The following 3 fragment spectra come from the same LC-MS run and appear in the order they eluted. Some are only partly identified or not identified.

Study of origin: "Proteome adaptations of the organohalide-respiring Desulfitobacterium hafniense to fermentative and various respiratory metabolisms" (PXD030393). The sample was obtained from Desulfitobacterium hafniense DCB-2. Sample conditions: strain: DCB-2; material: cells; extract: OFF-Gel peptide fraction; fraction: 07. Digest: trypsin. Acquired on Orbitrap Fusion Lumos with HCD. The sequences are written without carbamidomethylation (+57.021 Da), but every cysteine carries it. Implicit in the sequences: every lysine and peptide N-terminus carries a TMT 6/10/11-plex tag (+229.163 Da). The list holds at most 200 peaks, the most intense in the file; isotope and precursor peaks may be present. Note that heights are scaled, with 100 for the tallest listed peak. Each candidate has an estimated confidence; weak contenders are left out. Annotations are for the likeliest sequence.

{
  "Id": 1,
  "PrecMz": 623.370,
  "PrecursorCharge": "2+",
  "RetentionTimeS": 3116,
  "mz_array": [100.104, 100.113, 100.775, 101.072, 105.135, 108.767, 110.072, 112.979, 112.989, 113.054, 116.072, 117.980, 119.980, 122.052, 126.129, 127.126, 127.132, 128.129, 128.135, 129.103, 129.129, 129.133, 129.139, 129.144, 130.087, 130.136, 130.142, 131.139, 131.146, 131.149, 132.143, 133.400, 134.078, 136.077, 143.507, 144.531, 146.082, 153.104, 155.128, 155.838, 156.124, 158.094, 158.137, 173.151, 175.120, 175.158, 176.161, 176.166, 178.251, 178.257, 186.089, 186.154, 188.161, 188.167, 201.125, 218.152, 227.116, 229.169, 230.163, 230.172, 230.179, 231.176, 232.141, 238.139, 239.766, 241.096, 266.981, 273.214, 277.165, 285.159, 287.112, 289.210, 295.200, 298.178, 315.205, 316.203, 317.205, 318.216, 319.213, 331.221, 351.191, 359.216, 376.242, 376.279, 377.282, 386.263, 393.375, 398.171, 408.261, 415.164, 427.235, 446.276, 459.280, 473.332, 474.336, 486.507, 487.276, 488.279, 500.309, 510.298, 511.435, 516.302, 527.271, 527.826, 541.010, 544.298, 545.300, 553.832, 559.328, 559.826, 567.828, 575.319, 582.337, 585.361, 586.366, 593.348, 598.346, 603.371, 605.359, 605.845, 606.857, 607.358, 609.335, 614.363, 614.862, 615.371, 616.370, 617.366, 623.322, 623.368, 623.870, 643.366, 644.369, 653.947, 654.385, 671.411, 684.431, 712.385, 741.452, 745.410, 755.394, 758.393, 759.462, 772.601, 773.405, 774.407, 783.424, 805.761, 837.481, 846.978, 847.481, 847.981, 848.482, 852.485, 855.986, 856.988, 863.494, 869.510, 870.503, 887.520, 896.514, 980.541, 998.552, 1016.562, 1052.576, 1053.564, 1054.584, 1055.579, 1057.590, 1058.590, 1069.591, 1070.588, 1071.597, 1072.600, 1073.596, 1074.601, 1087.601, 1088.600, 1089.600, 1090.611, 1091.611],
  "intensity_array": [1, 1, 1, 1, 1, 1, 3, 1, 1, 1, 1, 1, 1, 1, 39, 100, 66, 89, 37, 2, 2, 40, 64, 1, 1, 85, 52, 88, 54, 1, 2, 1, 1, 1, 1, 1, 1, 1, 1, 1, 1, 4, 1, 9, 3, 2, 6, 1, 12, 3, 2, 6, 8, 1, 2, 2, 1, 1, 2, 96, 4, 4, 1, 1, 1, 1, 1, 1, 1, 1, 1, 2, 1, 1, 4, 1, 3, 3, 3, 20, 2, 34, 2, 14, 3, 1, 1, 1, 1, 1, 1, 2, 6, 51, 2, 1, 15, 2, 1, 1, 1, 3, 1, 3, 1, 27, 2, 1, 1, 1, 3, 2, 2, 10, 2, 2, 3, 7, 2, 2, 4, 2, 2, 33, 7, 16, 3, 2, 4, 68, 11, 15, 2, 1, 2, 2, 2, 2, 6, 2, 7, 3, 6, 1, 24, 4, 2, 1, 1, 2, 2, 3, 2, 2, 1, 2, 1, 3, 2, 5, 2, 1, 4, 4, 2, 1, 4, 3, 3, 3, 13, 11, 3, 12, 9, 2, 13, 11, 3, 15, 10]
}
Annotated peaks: none
Match: not identified

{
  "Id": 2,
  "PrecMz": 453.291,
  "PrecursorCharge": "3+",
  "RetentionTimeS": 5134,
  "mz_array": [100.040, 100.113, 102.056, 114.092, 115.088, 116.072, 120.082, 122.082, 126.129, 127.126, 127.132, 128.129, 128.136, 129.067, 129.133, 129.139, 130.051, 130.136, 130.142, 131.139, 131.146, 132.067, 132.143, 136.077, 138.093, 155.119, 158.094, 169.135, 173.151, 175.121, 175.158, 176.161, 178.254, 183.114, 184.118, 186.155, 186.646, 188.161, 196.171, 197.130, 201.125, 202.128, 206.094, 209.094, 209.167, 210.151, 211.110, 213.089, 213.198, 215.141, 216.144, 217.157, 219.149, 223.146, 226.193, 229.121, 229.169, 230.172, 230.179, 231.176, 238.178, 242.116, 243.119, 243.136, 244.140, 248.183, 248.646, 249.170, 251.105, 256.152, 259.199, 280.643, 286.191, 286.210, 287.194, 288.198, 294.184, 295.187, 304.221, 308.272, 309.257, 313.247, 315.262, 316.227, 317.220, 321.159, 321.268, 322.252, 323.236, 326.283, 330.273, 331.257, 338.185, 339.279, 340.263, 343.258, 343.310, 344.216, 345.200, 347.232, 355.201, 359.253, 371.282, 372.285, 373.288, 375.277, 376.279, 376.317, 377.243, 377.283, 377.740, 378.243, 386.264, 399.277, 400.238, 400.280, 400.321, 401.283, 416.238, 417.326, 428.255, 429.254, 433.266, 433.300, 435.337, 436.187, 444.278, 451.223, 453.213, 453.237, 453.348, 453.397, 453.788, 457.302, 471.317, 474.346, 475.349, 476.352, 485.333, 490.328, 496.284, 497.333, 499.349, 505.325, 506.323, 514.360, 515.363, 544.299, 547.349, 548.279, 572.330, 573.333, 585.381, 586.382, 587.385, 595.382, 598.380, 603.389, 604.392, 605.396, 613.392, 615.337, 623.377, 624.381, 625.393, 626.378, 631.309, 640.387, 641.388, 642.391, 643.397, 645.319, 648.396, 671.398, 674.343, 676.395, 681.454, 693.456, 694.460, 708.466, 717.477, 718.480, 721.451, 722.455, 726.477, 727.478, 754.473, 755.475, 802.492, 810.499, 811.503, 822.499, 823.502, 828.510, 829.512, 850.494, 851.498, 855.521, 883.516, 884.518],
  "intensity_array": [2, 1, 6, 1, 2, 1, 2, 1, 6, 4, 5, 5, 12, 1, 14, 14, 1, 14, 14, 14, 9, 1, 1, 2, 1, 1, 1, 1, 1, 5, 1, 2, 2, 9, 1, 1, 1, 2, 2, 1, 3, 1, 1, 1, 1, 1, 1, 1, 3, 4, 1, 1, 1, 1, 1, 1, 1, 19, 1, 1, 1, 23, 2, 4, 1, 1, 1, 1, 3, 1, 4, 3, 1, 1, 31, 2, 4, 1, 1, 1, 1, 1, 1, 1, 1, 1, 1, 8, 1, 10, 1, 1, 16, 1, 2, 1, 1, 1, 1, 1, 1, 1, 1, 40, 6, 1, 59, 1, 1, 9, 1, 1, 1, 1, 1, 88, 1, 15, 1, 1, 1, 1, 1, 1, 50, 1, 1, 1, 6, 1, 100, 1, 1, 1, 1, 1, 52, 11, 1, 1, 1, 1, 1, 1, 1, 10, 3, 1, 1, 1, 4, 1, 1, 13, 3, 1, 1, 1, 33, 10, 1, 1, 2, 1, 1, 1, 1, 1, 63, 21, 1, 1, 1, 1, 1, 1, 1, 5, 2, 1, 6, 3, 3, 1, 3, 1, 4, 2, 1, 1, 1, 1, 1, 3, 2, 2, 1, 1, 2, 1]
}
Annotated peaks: 376.28 -> y1+ +K | 475.35 -> y2+ +V | 238.18 -> y2++ | 604.39 -> y3+ +E | 717.48 -> y4+ +I | 287.19 -> b1+ +G | 400.28 -> b2+ +I | 641.39 -> b4+ +P(+15.99)Q | 754.47 -> b5+ +I | 883.52 -> b6+ +E | 359.25 -> y1-NH3+ | 586.38 -> y3-H2O+ | 294.18 -> y3-NH3++ | 828.51 -> y5-NH3+ | 623.38 -> b4-H2O+ | 259.20 -> a1+ | 372.29 -> a2+ | 485.33 -> a3+ | 613.39 -> a4+ | 726.48 -> a5+ | 855.52 -> a6+ | 201.13 -> internal EV-CO | 211.11 -> internal EV-H2O | 215.14 -> internal IE-CO | 229.12 -> internal EV | 242.12 -> internal P(+15.99)Q | 243.14 -> internal IE | 355.20 -> internal IP(+15.99)Q | 102.06 -> immonium E | 230.17 -> whole tag | 126.13 -> reporter | 127.13 -> reporter | 127.13 -> reporter | 128.13 -> reporter | 128.14 -> reporter | 129.13 -> reporter | 129.14 -> reporter | 130.14 -> reporter | 130.14 -> reporter | 131.14 -> reporter | 131.15 -> reporter | 132.14 -> reporter 13C | 202.13 -> internal EV-CO 13C | 216.14 -> internal IE-CO 13C | 231.18 -> whole tag 13C | 243.12 -> internal P(+15.99)Q 13C | 244.14 -> internal IE 13C | 288.20 -> b1+ 13C | 373.29 -> a2+ 13C | 377.28 -> y1+ 13C | 401.28 -> b2+ 13C | 476.35 -> y2+ 13C | 587.39 -> y3-H2O+ 13C | 605.40 -> y3+ 13C | 624.38 -> b4-H2O+ 13C | 642.39 -> b4+ 13C | 643.40 -> b4+ 13C2 | 718.48 -> y4+ 13C | 727.48 -> a5+ 13C | 755.48 -> b5+ 13C | 829.51 -> y5-NH3+ 13C | 884.52 -> b6+ 13C
Match: GIP(+15.99)QIEVK
Estimated probability: 60%
Not ruled out: none of these 40%

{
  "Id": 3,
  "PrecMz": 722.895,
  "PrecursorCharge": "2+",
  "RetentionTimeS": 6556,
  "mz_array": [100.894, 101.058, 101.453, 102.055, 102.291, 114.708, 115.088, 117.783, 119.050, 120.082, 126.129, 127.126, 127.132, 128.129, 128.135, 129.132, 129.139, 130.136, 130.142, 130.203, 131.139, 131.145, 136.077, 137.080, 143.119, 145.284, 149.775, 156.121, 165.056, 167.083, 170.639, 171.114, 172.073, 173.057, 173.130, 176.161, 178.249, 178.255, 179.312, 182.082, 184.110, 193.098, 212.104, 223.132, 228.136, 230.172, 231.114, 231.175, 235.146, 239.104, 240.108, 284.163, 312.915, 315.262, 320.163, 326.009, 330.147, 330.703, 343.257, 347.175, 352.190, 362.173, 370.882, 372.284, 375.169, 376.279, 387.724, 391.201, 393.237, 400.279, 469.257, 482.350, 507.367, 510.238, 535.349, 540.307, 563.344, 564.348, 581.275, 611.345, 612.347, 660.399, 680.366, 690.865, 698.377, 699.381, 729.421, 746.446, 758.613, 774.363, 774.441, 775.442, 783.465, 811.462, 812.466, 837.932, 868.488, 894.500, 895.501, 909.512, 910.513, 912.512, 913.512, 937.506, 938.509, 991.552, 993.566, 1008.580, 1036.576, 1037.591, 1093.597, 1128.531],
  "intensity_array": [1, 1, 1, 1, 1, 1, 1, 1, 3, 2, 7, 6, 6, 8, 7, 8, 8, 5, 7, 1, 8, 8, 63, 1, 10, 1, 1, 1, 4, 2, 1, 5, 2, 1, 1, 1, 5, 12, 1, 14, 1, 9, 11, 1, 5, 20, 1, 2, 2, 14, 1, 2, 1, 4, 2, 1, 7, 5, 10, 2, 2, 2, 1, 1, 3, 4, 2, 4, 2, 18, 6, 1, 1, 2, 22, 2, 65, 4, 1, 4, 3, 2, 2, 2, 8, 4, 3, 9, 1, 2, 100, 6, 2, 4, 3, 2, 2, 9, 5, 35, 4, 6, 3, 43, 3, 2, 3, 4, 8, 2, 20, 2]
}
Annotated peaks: 182.08 -> y1+ +Y | 239.10 -> y2+ +G | 352.19 -> y3+ +L | 343.26 -> b1+ +L | 400.28 -> b2+ +G | 563.34 -> b3+ +Y | 660.40 -> b4+ +P | 774.44 -> b5+ +N | 937.51 -> b6+ +Y | 1036.58 -> b7+ +V | 1093.60 -> b8+ +G | 391.20 -> y4-H2O+ | 315.26 -> a1+ | 372.28 -> a2+ | 535.35 -> a3+ | 746.45 -> a5+ | 909.51 -> a6+ | 1008.58 -> a7+ | 143.12 -> internal GL-CO | 171.11 -> internal GL | 184.11 -> internal PN-CO | 212.10 -> internal PN | 228.14 -> internal GLG | 320.16 -> internal YVG | 375.17 -> internal YPN | 136.08 -> immonium Y | 230.17 -> whole tag | 126.13 -> reporter | 127.13 -> reporter | 127.13 -> reporter | 128.13 -> reporter | 128.14 -> reporter | 129.13 -> reporter | 129.14 -> reporter | 130.14 -> reporter | 130.14 -> reporter | 131.14 -> reporter | 131.15 -> reporter | 137.08 -> immonium Y 13C | 231.18 -> whole tag 13C | 240.11 -> y2+ 13C | 564.35 -> b3+ 13C | 775.44 -> b5+ 13C | 910.51 -> a6+ 13C | 938.51 -> b6+ 13C
Match: LGYPNYVGLGY
Estimated probability: 99%